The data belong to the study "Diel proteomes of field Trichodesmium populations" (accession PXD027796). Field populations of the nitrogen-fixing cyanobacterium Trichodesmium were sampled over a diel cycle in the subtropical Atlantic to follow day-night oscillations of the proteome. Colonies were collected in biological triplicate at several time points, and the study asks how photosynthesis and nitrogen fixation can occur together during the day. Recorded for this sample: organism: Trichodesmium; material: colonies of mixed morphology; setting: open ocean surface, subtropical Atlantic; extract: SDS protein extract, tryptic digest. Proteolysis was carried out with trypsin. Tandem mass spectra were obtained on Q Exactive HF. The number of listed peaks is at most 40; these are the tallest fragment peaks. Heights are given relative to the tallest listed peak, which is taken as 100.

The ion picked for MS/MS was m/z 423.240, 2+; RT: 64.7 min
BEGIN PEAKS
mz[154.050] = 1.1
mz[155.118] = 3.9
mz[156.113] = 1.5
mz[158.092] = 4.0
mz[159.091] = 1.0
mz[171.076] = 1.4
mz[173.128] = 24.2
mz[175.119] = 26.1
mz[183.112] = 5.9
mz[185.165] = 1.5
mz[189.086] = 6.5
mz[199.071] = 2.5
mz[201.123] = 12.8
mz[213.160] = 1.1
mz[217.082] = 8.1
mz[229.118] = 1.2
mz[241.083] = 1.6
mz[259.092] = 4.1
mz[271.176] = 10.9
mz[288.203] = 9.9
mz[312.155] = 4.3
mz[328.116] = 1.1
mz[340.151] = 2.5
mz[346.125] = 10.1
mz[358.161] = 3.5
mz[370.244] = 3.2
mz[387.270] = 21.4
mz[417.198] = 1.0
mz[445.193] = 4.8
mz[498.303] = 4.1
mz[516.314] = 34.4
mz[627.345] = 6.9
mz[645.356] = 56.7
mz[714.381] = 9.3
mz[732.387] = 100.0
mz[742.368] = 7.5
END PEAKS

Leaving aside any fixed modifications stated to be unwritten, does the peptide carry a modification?
Nope.

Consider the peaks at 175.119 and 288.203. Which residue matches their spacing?
It works out to 113.084, which fits leucine or isoleucine (L/I) (residue mass 113.084).

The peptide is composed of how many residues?
It contains 7 residues.

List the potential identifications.
LSEEVIR, 0.98

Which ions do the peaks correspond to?
175.12: y1; 288.20: y2; 387.27: y3; 516.31: y4; 645.36: y5; 732.39: y6; 201.12: b2; 158.09: y1-NH3; 271.18: y2-NH3; 370.24: y3-NH3; 498.30: y4-H2O; 627.35: y5-H2O; 714.38: y6-H2O; 183.11: b2-H2O; 312.16: b3-H2O; 173.13: a2; 185.17: int. VI-CO; 189.09: int. SE-CO; 199.07: int. SE-H2O; 213.16: int. VI; 217.08: int. SE; 229.12: int. EV; 241.08: int. EE-H2O; 259.09: int. EE; 328.12: int. SEE-H2O; 340.15: int. EEV-H2O; 346.13: int. SEE; 358.16: int. EEV; 445.19: int. SEEV

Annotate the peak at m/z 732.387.
m/z 732.387 is due to y6, that is, the last 6 residues (SEEVIR), charge 1+.

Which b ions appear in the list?
b2.